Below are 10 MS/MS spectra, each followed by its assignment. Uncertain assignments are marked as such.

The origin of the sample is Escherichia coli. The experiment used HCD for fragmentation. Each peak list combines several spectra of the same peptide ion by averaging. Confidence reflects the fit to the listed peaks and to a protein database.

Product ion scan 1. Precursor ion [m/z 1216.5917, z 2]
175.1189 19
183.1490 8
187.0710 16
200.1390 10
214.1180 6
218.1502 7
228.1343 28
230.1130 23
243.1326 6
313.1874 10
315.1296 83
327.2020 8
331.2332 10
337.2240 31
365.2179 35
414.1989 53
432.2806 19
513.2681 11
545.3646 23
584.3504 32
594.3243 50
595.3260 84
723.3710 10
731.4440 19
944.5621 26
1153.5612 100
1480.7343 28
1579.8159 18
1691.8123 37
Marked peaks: y2 (218.1502); y3 (331.2332); y4 (432.2806); y5 (545.3646); y6 (731.4440); y8 (944.5621); y15 (1691.8123); b2 (187.0710); b3 (315.1296); b4 (414.1989); b5 (513.2681); y2-H2O (200.1390); b7-H2O (723.3710); int. QVV (327.2020)
Ranked matches:
#1 GEQVVN(deam)IGSQDMNDNVWLTLAK - 0.98
Monoisotopic mass: 2431.1689 Da

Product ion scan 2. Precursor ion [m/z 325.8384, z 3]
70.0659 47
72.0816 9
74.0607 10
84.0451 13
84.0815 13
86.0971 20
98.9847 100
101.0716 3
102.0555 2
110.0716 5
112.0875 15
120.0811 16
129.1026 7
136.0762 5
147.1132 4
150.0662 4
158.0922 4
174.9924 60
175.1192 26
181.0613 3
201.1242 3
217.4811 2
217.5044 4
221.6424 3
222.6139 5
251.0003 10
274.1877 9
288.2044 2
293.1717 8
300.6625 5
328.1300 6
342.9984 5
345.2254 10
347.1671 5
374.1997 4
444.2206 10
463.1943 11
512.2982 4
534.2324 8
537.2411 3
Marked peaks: y1 (175.1192); y2 (274.1877); y3 (345.2254); y4++ (221.6424); b4 (463.1943); b5 (534.2324); y1-NH3 (158.0922); y7-H2O++ (374.1997); a1 (84.0451); imm P (70.0659); imm V (72.0816); imm H (110.0716); imm R-NH3 (112.0875)
Ranked matches:
#1 E(pyro)VHDAPAVR - 0.99
Monoisotopic mass: 974.4934 Da

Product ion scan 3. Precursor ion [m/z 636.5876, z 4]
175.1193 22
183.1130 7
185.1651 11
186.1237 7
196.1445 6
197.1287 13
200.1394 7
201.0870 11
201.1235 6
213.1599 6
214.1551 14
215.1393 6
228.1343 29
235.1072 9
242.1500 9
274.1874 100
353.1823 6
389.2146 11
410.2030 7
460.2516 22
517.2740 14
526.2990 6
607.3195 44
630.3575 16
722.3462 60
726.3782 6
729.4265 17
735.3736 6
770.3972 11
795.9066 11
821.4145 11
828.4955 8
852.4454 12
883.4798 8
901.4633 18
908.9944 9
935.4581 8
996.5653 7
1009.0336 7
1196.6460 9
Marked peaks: y1 (175.1193); y2 (274.1874); y3 (389.2146); y4 (460.2516); y5 (607.3195); y6 (722.3462); y7 (821.4145); y8 (935.4581); y14++ (795.9066); y15++ (852.4454); y16++ (908.9944); y18++ (1009.0336); b3 (228.1343); a3 (200.1394); int. IT-H2O (197.1287); int. AE (201.0870); int. IT (215.1393); int. GIA (242.1500)
Ranked matches:
#1 GAVQ(deam)GIAELITRPGLMNVDFADVR - 0.55
#2 GAVQGIAELITRPGLMN(deam)VDFADVR - 0.45

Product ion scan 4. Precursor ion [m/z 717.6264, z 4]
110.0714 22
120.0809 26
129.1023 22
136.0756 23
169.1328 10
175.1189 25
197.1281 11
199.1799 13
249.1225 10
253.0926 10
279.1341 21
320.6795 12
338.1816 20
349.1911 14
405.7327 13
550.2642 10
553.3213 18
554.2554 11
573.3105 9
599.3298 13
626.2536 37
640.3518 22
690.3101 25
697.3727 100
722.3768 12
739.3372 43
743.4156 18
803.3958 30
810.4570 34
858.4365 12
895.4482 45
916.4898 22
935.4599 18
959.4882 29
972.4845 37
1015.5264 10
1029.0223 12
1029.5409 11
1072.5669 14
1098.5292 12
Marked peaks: y1 (175.1189); y5 (553.3213); y6 (640.3518); y6++ (320.6795); y7 (697.3727); y7++ (349.1911); y8 (810.4570); y8++ (405.7327); b5 (626.2536); b6 (739.3372); b8 (935.4599); b9 (1098.5292); int. PV-CO (169.1328); int. PV (197.1281); int. HD (253.0926); imm H (110.0714); imm Y (136.0756)
Ranked matches:
#1 E(pyro)YVHDIPVYLIVHDN(deam)PGLLGSGAHLR - 0.90
Monoisotopic mass: 2866.4766 Da

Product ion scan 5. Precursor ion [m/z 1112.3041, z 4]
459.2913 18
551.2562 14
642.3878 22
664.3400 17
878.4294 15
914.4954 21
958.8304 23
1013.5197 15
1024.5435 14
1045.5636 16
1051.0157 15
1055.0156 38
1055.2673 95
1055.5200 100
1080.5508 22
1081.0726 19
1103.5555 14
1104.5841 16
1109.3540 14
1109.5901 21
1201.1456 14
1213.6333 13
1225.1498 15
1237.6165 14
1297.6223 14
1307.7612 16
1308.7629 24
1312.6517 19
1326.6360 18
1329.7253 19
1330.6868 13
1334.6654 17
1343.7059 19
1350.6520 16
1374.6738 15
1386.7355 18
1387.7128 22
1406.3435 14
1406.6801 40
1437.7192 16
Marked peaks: y4 (459.2913); y9 (1024.5435); y19++ (1104.5841); y33+++ (1297.6223); y34+++ (1326.6360); y37+++ (1406.3435); y37++++ (1055.0156); y12-NH3 (1350.6520); y37++++ isotope (1055.2673); y37++++ 2nd isotope (1055.5200); y37+++ isotope (1406.6801)
Ranked matches:
#1 GATPAASDIQEAKEILVEHYDNIEQKIDDIDHEIADLQAK - 0.45
#2 GATPAASDIQEAKEILVEHYDN(deam)IEQKIDNIDHEIADLQAK - 0.10
#3 GATPAASDIQEAKEILVEHYDNIEQKIDN(deam)IDHEIADLQAK - 0.05

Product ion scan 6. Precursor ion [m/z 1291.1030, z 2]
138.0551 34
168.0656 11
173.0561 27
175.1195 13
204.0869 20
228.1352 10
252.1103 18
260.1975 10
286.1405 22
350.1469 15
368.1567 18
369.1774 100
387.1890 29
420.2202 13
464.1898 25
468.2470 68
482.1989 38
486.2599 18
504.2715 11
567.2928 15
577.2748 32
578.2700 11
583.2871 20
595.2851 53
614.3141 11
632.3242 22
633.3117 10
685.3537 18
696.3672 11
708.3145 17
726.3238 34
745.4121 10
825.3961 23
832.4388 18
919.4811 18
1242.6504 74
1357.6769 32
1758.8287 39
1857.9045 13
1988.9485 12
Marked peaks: y1 (175.1195); y4 (420.2202); y5 (583.2871); y6 (696.3672); y12 (1242.6504); y13 (1357.6769); y18 (1758.8287); y19 (1857.9045); b3 (350.1469); b4 (464.1898); b5 (577.2748); b5 isotope (578.2700)
Ranked matches:
#1 E(pyro)THNLM(ox)VGGTADN(deam)GFGTALLYSGTR - 0.90
Monoisotopic mass: 2580.1915 Da

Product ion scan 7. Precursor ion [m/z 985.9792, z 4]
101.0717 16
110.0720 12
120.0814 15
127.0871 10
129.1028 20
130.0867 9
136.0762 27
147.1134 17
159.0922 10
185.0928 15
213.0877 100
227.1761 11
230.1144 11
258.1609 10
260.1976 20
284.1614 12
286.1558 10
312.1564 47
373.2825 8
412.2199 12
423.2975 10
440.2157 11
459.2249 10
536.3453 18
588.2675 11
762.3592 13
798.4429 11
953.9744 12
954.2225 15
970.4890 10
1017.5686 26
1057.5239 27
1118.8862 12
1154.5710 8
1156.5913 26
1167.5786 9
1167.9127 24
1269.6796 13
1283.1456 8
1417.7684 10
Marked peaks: y1 (147.1134); y2 (260.1976); y3 (373.2825); y4 (536.3453); y6 (798.4429); y8 (970.4890); y9 (1057.5239); y10 (1156.5913); y11 (1269.6796); y19++ (1154.5710); y28+++ (1118.8862); y29+++ (1167.9127); y32++++ (953.9744); b5 (440.2157); y1-H2O (129.1028); y1-NH3 (130.0867); a2 (101.0717); a5 (412.2199); int. PD-CO (185.0928); int. PD (213.0877); int. LL (227.1761); int. PDV (312.1564); int. PDVF (459.2249); int. PDVFE (588.2675); imm H (110.0720); imm F (120.0814); imm Y (136.0762); y32++++ isotope (954.2225)
Ranked matches:
#1 GAPDVFEQFN(deam)TAVQKLEEIQEC(cam)HLVSGDFDYLLK - 0.90
Monoisotopic mass: 3939.8877 Da

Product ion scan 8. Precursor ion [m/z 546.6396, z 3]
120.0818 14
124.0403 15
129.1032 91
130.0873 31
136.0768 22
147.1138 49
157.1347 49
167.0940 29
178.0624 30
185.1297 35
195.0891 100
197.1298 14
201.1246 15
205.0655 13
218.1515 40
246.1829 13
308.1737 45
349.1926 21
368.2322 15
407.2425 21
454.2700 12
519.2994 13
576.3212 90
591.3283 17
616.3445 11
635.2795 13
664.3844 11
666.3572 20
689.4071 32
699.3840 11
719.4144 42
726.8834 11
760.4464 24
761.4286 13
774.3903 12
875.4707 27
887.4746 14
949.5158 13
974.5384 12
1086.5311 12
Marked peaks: y1 (147.1138); y2 (218.1515); y3 (349.1926); y5 (519.2994); y6 (576.3212); y7 (689.4071); y8 (760.4464); y9 (875.4707); y10 (974.5384); y12++ (616.3445); b2 (195.0891); b3 (308.1737); b4 (407.2425); b6 (664.3844); b9 (949.5158); y1-H2O (129.1032); y1-NH3 (130.0873); y2-NH3 (201.1246); a2 (167.0940); int. AL-CO (157.1347); int. AL (185.1297)
Ranked matches:
#1 GHLVKEVDALGGLMAK - 0.99
Monoisotopic mass: 1636.8971 Da

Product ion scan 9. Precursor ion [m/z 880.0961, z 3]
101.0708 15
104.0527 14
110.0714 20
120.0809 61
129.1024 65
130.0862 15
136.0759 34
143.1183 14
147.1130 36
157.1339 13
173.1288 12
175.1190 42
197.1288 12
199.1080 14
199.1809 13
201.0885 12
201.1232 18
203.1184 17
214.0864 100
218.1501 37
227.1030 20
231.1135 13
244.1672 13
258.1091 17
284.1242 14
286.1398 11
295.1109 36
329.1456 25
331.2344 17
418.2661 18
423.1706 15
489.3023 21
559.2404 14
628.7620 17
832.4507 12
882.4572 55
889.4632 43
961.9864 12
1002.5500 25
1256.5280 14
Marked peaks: y1 (147.1130); y2 (218.1501); y3 (331.2344); y4 (418.2661); y5 (489.3023); y9 (889.4632); y10 (1002.5500); b2 (295.1109); b3 (423.1706); y1-H2O (129.1024); y1-NH3 (130.0862); y2-NH3 (201.1232); b2-CH4SO (231.1135); int. PEG (284.1242); int. GLD (286.1398); int. QEA (329.1456); imm Q (101.0708); imm M (104.0527); imm F (120.0809)
Ranked matches:
#1 FM(ox)QEAVPEGTGAM(ox)AAIIGLDDASIAK - 0.90
Monoisotopic mass: 2637.2666 Da

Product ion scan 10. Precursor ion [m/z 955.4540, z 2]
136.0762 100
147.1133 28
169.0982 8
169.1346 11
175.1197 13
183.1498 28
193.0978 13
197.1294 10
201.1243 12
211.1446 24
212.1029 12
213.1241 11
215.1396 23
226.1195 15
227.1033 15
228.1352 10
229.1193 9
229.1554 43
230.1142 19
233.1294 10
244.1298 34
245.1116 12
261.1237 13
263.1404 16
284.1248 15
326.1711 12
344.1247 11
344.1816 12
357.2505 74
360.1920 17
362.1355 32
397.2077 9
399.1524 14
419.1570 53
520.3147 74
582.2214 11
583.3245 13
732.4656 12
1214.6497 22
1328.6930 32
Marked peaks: y1 (147.1133); y3 (357.2505); y4 (520.3147); y6 (732.4656); y10 (1214.6497); y11 (1328.6930); b3 (362.1355); b4 (419.1570); b5 (582.2214); b3-H2O (344.1247); int. PI-CO (183.1498); int. PI (211.1446); int. YP-CO (233.1294); int. YP (261.1237); int. VY (263.1404); int. VYP (360.1920); imm Y (136.0762)
Ranked matches:
#1 E(pyro)SYGYNGDYFLVYPIK - 0.99
Monoisotopic mass: 1908.8934 Da